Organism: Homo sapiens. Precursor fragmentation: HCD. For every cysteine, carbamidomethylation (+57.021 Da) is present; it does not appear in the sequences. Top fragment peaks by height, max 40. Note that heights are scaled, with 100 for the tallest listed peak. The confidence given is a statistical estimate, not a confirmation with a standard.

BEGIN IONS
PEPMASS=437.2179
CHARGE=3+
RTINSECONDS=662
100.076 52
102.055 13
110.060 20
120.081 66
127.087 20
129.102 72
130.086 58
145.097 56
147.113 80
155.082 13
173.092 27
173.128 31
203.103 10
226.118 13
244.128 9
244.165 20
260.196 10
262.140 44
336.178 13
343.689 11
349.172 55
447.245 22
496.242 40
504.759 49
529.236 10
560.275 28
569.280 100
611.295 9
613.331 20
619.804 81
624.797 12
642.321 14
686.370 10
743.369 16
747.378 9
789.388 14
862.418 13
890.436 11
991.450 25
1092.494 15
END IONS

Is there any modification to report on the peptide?
Modifications to report: none.

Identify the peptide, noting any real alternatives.
ATEDRQLFSDK
How sure: near certain, 99%

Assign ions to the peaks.
y1+ at 147.113, y2+ at 262.140, y3+ at 349.172, y4+ at 496.242, y7++ at 447.245, y8++ at 504.759, y9++ at 569.280, y10++ at 619.804, b2+ at 173.092, y1-H2O+ at 129.102, y1-NH3+ at 130.086, y2-H2O+ at 244.128, y9-H2O++ at 560.275, y10-NH3++ at 611.295, b2-H2O+ at 155.082, a2+ at 145.097, internal EDRQ at 529.236, imm(E) at 102.055, imm(F) at 120.081

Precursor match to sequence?
m/z calculated: 437.2176. Resulting error: +0.7 ppm.